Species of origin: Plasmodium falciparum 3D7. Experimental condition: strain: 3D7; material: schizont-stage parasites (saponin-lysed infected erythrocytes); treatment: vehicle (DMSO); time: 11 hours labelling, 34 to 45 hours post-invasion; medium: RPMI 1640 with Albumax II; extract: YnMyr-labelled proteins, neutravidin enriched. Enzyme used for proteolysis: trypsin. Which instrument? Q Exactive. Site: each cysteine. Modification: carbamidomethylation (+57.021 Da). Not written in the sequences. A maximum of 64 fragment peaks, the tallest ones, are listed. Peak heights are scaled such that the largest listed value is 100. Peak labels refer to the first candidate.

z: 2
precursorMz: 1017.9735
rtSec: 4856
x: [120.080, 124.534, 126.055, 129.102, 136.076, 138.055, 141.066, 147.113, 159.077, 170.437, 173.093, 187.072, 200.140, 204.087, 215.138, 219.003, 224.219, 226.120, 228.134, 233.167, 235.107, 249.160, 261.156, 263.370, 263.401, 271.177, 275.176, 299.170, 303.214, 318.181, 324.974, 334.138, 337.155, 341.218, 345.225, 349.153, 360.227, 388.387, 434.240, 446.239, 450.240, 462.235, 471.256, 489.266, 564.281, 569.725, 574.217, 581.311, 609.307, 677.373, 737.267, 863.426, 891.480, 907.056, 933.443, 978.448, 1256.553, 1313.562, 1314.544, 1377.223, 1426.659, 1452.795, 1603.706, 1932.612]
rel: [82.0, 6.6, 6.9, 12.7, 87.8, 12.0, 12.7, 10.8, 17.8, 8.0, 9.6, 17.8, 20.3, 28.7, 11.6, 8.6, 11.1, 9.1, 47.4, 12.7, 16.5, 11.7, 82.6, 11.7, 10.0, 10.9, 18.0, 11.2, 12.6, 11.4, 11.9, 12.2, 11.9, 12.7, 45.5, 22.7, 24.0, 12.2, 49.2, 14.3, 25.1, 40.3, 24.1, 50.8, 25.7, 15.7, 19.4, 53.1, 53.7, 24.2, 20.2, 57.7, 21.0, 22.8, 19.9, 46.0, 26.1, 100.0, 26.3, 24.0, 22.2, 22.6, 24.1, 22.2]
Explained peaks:
  1313.562 y_11
  136.076 Y immonium
  261.156 y_2
  120.080 F immonium
  863.426 y_7
  609.307 b_6
  581.311 a_6
  489.266 y_4
  434.240 a_5
  228.134 b_3
  978.448 y_8
  462.235 b_5
  1314.544 b_12-H2O
  1256.553 y_10
  471.256 y_4-H2O
  360.227 y_3
  1426.659 y_12
  200.140 a_3
  235.107 int YA
  129.102 y_1-H2O
  215.138 int TI
  318.181 int FLG
  147.113 y_1
Best candidate: GGIYAFLGYDN[Deamidated]CTIEVNK
Certainty: 99%
Molecular formula: C91H135N21O30S
Explained intensity: 59%
Bonds covered: 11 of 17
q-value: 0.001
Source protein: Merozoite surface protein P92 (PF92, Q8ID66)
Species: Plasmodium falciparum
Order not shown by the fragments: G1-I3, Y4-A5, Y9-D10, C12-I14